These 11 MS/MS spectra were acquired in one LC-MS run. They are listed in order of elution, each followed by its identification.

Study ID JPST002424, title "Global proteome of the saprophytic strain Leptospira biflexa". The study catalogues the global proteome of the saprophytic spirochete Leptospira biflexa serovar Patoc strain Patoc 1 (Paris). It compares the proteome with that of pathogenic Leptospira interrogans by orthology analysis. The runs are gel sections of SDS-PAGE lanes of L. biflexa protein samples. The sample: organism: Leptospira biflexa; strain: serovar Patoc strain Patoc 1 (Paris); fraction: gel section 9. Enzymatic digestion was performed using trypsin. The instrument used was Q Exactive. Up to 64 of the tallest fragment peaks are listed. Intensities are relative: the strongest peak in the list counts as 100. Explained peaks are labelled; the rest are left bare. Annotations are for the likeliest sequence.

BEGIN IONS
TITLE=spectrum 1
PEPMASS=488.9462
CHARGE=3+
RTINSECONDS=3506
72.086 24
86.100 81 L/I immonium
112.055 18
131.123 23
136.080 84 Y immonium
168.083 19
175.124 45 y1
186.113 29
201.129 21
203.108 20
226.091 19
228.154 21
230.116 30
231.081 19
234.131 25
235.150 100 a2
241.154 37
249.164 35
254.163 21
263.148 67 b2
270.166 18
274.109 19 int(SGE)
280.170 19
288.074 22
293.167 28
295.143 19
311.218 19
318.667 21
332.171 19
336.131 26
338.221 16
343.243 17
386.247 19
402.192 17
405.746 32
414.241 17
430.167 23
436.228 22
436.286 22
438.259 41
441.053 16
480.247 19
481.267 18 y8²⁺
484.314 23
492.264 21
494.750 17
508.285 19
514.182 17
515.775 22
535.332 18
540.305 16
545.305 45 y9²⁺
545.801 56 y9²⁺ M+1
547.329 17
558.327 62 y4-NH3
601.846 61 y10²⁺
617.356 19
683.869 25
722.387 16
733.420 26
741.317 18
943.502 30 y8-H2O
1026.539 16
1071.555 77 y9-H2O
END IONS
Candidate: VYIQSGEIRPFR 90%
Mods: none
Molecular formula: C67H105N19O18
Calculated monoisotopic mass: 1463.7885 Da

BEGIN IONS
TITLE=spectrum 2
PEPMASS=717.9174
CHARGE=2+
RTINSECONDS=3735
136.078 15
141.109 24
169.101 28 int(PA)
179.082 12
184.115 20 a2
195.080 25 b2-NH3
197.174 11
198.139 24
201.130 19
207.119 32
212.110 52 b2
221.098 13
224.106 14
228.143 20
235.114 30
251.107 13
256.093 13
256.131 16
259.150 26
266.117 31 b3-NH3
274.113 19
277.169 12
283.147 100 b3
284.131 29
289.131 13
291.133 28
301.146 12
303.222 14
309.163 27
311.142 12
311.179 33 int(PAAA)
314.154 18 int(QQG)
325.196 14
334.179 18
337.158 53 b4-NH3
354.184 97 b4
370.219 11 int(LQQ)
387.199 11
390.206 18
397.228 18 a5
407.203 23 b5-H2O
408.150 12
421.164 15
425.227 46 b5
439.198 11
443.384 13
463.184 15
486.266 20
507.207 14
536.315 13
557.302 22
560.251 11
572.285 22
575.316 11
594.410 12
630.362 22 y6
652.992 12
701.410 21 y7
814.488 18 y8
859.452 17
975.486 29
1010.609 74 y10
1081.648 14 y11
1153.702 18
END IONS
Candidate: NPAAAPVLAGLQQGK 99%
Mods: none
Molecular formula: C63H107N19O19
Calculated monoisotopic mass: 1433.7991 Da

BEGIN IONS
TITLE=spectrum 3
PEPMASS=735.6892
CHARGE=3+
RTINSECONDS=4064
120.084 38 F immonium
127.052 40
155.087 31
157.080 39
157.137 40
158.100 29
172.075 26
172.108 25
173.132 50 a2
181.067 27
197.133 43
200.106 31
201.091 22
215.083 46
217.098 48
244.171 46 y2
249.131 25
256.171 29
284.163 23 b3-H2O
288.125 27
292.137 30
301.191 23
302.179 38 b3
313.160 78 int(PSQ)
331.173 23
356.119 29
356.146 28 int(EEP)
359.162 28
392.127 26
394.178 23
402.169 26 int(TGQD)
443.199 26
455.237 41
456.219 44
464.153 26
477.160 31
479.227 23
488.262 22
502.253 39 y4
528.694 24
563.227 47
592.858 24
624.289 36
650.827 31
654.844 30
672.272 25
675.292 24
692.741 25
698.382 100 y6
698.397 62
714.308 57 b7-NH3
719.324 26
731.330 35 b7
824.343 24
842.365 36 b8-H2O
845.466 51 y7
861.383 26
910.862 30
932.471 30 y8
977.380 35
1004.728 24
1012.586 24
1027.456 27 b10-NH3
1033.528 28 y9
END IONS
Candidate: SLTGQDEEPSQTSFPVEEPK 90%
Mods: none
Molecular formula: C94H145N23O38
Calculated monoisotopic mass: 2204.0121 Da

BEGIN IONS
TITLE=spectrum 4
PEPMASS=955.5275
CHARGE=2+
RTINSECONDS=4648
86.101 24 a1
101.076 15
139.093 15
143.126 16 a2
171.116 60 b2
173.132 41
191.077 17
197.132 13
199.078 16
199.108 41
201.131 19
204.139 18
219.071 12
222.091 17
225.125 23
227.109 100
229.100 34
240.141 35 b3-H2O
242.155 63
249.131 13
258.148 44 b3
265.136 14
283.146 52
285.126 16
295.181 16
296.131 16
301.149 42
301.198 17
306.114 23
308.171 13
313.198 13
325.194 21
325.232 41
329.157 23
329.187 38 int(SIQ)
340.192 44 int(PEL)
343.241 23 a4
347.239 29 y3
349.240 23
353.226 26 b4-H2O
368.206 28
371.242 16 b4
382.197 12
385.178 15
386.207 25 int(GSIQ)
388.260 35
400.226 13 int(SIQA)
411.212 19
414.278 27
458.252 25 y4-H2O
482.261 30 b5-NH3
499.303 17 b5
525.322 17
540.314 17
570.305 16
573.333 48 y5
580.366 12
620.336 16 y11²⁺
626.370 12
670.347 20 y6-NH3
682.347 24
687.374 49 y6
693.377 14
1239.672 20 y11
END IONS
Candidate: IGSIQATPELVNNPESLK 99%
Mods: none
Molecular formula: C83H140N22O29
Calculated monoisotopic mass: 1909.0157 Da

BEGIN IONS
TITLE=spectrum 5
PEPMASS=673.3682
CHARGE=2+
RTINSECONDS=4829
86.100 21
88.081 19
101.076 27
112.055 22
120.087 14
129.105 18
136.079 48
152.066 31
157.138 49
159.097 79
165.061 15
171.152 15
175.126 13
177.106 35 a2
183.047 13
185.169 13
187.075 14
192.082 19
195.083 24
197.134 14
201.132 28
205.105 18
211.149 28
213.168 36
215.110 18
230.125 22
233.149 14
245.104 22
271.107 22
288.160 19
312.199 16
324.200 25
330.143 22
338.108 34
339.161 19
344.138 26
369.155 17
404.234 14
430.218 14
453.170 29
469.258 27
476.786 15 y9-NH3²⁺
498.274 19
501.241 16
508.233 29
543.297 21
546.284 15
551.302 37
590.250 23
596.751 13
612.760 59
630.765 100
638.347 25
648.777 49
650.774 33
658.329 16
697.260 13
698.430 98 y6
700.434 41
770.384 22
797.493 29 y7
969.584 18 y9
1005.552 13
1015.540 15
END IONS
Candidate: GFDGTAVPLIAER 90%
Mods: none
Molecular formula: C60H96N16O19
Calculated monoisotopic mass: 1344.7038 Da

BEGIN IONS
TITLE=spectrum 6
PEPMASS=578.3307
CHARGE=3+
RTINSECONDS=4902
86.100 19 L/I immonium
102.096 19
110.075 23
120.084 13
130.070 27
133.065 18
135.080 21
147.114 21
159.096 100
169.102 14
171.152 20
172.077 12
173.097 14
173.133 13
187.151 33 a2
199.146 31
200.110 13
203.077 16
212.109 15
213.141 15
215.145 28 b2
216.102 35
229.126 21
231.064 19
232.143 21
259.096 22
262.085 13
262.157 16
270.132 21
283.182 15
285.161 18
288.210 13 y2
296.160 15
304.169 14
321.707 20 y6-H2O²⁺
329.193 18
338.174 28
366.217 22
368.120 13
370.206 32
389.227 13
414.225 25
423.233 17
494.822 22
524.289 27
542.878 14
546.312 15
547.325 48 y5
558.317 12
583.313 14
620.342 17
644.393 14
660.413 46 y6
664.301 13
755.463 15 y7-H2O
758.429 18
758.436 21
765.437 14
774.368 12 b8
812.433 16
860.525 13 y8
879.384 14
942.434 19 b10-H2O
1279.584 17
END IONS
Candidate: ITSDQAGTVSLIGTTLR 90%
Mods: none
Molecular formula: C73H129N21O27
Calculated monoisotopic mass: 1731.9367 Da

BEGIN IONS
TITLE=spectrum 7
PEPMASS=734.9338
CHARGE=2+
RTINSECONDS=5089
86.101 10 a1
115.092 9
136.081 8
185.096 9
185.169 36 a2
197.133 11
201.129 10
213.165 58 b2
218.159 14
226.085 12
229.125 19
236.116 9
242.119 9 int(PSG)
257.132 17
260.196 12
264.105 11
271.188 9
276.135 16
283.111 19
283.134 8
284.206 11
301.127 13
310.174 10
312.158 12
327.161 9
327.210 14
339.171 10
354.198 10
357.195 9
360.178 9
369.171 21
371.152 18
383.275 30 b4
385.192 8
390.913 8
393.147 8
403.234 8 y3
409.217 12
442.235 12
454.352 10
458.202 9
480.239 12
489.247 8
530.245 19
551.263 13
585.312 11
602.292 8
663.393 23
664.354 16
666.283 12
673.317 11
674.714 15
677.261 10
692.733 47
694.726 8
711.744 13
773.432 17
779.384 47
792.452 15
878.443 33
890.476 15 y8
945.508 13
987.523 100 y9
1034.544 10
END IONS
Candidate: IVIGVPSGITEVER 90%
Mods: none
Molecular formula: C65H113N17O21
Calculated monoisotopic mass: 1467.8297 Da

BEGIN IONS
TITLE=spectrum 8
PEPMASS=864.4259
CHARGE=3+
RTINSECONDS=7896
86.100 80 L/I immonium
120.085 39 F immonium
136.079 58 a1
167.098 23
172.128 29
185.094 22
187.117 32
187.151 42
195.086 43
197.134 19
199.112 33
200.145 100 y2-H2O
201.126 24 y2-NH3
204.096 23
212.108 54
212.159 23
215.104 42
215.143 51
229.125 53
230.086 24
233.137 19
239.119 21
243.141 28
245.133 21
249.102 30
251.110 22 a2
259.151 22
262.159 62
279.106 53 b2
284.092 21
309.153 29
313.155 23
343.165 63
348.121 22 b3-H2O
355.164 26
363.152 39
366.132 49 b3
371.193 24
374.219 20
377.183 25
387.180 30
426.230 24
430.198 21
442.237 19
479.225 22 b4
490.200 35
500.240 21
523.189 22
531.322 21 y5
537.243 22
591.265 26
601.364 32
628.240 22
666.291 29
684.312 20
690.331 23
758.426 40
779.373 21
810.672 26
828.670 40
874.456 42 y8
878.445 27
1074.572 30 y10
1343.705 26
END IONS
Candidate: YDSLPEQAFYM(ox)VGSIDEVIEAAK 90%
Mods: oxidation on M11
Molecular formula: C116H175N25O40S
Calculated monoisotopic mass: 2590.2149 Da

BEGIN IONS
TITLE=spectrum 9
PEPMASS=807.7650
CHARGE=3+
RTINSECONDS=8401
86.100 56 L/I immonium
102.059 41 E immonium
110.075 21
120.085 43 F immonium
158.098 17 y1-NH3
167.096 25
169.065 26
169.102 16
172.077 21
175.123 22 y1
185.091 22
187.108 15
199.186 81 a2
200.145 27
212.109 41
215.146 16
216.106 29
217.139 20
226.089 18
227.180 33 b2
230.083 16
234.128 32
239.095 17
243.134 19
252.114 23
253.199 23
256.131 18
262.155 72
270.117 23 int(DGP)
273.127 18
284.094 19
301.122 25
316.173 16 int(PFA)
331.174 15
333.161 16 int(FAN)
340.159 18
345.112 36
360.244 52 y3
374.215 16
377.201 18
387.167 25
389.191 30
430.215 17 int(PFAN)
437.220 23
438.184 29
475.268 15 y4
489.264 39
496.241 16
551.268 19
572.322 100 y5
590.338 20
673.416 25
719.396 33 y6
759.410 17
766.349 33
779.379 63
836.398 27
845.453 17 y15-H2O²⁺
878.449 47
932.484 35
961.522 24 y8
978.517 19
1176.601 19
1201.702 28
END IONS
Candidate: IIDGPFANFTGLVDEIFPDKGR 90%
Mods: none
Molecular formula: C112H169N27O33
Calculated monoisotopic mass: 2420.2376 Da

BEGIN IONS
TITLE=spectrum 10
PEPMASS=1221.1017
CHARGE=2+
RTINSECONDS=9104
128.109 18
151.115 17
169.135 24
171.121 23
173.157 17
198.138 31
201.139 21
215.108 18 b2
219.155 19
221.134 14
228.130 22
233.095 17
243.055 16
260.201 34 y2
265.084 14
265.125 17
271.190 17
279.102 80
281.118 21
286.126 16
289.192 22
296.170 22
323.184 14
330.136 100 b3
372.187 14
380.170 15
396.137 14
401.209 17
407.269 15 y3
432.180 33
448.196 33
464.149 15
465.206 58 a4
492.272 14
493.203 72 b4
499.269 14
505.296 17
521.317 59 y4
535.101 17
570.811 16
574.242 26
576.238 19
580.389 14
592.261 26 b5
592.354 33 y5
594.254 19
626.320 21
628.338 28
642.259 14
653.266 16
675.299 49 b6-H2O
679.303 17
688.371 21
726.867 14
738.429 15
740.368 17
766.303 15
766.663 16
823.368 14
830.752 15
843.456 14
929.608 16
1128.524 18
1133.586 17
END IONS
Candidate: VDDYVTFDSTYTSELLANFIK 90%
Mods: none
Molecular formula: C112H165N23O38
Calculated monoisotopic mass: 2440.1686 Da

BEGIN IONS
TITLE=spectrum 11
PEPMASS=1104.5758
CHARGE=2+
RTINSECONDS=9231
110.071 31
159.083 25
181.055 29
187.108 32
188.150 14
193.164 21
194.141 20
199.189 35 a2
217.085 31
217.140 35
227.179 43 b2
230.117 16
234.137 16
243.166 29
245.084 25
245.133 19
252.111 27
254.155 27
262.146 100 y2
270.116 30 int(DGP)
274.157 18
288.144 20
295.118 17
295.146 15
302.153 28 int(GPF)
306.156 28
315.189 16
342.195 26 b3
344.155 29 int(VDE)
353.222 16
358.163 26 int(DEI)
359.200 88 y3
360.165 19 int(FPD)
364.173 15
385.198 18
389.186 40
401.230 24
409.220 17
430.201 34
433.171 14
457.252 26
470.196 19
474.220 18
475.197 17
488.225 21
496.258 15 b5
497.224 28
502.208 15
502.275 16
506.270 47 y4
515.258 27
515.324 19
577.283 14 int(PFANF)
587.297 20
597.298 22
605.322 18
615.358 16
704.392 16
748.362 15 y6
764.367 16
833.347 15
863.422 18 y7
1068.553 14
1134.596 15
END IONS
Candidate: IIDGPFANFTGLVDEIFPDK 90%
Mods: none
Molecular formula: C104H154N22O31
Calculated monoisotopic mass: 2207.1150 Da